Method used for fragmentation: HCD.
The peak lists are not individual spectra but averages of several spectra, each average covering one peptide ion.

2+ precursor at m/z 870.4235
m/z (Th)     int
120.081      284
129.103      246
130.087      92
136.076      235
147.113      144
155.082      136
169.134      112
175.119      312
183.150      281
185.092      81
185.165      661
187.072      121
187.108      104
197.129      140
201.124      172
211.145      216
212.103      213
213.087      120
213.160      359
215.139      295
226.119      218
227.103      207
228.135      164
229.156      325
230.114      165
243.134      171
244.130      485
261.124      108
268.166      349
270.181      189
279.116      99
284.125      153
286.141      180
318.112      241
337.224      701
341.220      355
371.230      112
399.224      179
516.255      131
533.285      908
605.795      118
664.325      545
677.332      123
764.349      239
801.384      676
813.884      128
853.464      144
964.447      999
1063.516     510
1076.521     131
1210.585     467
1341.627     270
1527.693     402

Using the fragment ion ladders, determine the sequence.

The precursor appears at m/z 870.4235 with charge 2+; its neutral mass is 1738.832 Da.

Beginning at water plus a proton (19.018), read the y ions from the C-terminus:
y1 175.119: +156.101 = R
y ion 533.285: +358.166 = unidentified residues
y ion 664.325: +131.040 = M
y ion 801.384: +137.059 = H
y ion 964.447: +163.063 = Y
y ion 1063.516: +99.069 = V
y ion 1210.585: +147.069 = F
y ion 1341.627: +131.042 = M
y ion 1527.693: +186.066 = a mass that would fit W, or A + D, or E + G
Remainder from the last y ion to MH+: 212.15 = a mass that would fit L/I + V

b series, read from the N-terminus, beginning at a proton (1.007):
b2 213.160: +212.153 = a mass that would fit L/I + V
b3 270.181: +57.021 = G
b4 399.224: +129.043 = E
b6 677.332: +278.108 = a mass that would fit D + Y, or F + M
b ion 1076.521: +399.189 = unidentified residues

Sequence with mass gaps: [212.153]GEMFVYHM[358.166]R.

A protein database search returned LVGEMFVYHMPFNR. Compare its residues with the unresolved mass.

212.153 = LV (calculated 212.152)
358.166 = PFN (calculated 358.164)
Calculated mass 1738.832 Da; observed 1738.832 Da.

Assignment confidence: very high, 99%
Peak labels:
* 120.081 = imm F
* 136.076 = imm Y
* 175.119 = y1
* 185.165 = a2
* 187.072 = int. GE
* 213.160 = b2
* 270.181 = b3
* 279.116 = int. MF
* 286.141 = int. VGE
* 318.112 = int. GEM
* 371.230 = a4
* 399.224 = b4
* 516.255 = y4-NH3
* 533.285 = y4
* 605.795 = y9(2+)
* 664.325 = y5
* 677.332 = b6
* 764.349 = y12(2+)
* 801.384 = y6
* 813.884 = y13(2+)
* 964.447 = y7
* 1063.516 = y8
* 1076.521 = b9
* 1210.585 = y9
* 1341.627 = y10
* 1527.693 = y12